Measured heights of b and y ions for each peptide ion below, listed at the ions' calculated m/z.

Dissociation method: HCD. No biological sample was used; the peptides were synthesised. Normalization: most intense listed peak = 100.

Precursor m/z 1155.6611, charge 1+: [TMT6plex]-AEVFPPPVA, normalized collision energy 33
286.176: 12 (y3)
301.207: 7 (b1)
383.229: 51 (y4)
430.250: 44 (b2)
480.282: 70 (y5)
529.318: 70 (b3)
627.350: 4 (y6)
676.387: 100 (b4)
773.440: 20 (b5)
870.492: 1 (b6)
1066.613: 1 (b8)

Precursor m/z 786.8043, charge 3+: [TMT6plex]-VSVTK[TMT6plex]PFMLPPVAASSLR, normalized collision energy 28
175.119: 7 (y1)
329.239: 9 (b1)
400.735: 2 (y8^2)
416.271: 3 (b2)
449.261: 21 (y9^2)
487.326: 42 (b5^2)
515.339: 3 (b3)
535.852: 2 (b6^2)
604.341: 2 (y6)
609.387: 15 (b7^2)
616.387: 1 (b4)
674.907: 36 (b8^2)
703.410: 1 (y7)
731.449: 100 (b9^2)
779.975: 3 (b10^2)
800.462: 9 (y8)
872.013: 3 (y14^2)
878.036: 3 (b12^2)
897.515: 50 (y9)
913.554: 1 (b13^2)
922.537: 5 (y15^2)
972.071: 2 (y16^2)
973.645: 1 (b5)
992.589: 1 (b15^2)
1010.599: 7 (y10)
1015.587: 11 (y17^2)
1036.105: 1 (b16^2)
1092.647: 1 (b17^2)
1141.640: 3 (y11)
1288.708: 2 (y12)
1385.761: 12 (y13)
1461.890: 3 (b9)

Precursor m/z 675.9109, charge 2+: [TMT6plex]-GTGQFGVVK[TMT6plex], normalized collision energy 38
287.192: 22 (b1)
376.276: 100 (y1)
388.239: 16 (b2)
445.261: 15 (b3)
475.344: 44 (y2)
573.319: 42 (b4)
574.413: 7 (y3)
720.388: 51 (b5)
777.409: 31 (b6)
778.502: 23 (y5)
876.478: 44 (b7)
906.561: 6 (y6)
963.582: 12 (y7)
975.546: 32 (b8)
1064.630: 5 (y8)

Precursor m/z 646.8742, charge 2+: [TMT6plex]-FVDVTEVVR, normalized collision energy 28
175.119: 64 (y1)
274.187: 3 (y2)
373.256: 42 (y3)
377.239: 33 (b1)
476.307: 16 (b2)
502.298: 4 (y4)
591.334: 100 (b3)
603.346: 8 (y5)
690.402: 14 (b4)
702.414: 81 (y6)
791.450: 10 (b5)
817.441: 15 (y7)
916.510: 16 (y8)
920.493: 36 (b6)
1019.561: 22 (b7)
1118.630: 17 (b8)

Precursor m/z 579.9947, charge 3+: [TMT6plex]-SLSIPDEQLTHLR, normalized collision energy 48
175.119: 27 (y1)
213.135: 2 (y3^2)
263.658: 3 (y4^2)
288.203: 12 (y2)
317.202: 36 (b1)
425.262: 11 (y3)
430.286: 51 (b2)
517.318: 100 (b3)
526.310: 18 (y4)
630.402: 18 (b4)
639.394: 13 (y5)
767.452: 6 (y6)
842.482: 5 (b6)
896.495: 7 (y7)
971.525: 1 (b7)
1011.522: 4 (y8)
1108.575: 3 (y9)

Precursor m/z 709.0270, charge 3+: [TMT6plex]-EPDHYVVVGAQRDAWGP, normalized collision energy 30
116.071: 12 (y1)
173.092: 22 (y2)
354.679: 78 (b4^2)
359.171: 2 (y3)
359.213: 5 (b1)
436.211: 100 (b5^2)
485.745: 88 (b6^2)
535.279: 48 (b7^2)
571.292: 19 (b3)
584.814: 6 (b8^2)
613.324: 3 (b9^2)
701.337: 3 (y6)
708.351: 23 (b4)
790.923: 3 (b12^2)
829.395: 4 (y7)
848.436: 8 (b13^2)
871.415: 4 (b5)
883.955: 14 (b14^2)
900.432: 8 (y8)
957.454: 44 (y9)
970.483: 2 (b6)
976.994: 17 (b15^2)
1005.505: 11 (b16^2)
1056.522: 29 (y10)
1069.552: 2 (b7)
1155.591: 22 (y11)
1254.659: 9 (y12)

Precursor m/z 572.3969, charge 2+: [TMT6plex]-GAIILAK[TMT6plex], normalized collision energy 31
287.192: 26 (b1)
358.229: 50 (b2)
376.276: 82 (y1)
447.313: 63 (y2)
471.313: 100 (b3)
560.397: 93 (y3)
584.397: 92 (b4)
673.481: 86 (y4)
697.481: 66 (b5)
768.518: 35 (b6)
786.565: 44 (y5)
857.602: 14 (y6)

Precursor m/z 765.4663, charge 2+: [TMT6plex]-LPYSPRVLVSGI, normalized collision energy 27
276.155: 2 (y3)
343.254: 100 (b1)
472.282: 2 (b6^2)
521.816: 1 (b7^2)
578.358: 2 (b8^2)
594.343: 4 (y11^2)
603.370: 2 (b3)
627.892: 6 (b9^2)
671.408: 4 (b10^2)
690.402: 3 (b4)
699.919: 5 (b11^2)
840.530: 2 (y8)
927.562: 1 (y9)
1187.678: 46 (y11)

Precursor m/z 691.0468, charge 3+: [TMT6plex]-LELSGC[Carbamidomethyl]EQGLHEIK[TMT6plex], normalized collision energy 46
343.254: 35 (b1)
376.276: 70 (y1)
378.234: 9 (y4^2)
472.297: 100 (b2)
489.360: 69 (y2)
585.381: 50 (b3)
618.402: 52 (y3)
672.413: 42 (b4)
729.434: 39 (b5)
755.461: 17 (y4)
868.545: 2 (y5)
889.465: 23 (b6)
925.567: 3 (y6)
1018.508: 15 (b7)
1146.566: 10 (b8)
1203.588: 12 (b9)
1316.672: 1 (b10)

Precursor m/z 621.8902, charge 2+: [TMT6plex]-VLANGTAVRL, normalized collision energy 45
132.102: 3 (y1)
288.203: 13 (y2)
329.239: 100 (b1)
387.271: 6 (y3)
442.323: 71 (b2)
458.309: 9 (y4)
513.360: 52 (b3)
556.343: 4 (b9^2)
559.356: 4 (y5)
616.378: 10 (y6)
627.403: 26 (b4)
684.424: 33 (b5)
730.421: 9 (y7)
785.472: 41 (b6)
801.458: 53 (y8)
856.509: 28 (b7)
914.542: 30 (y9)
955.577: 9 (b8)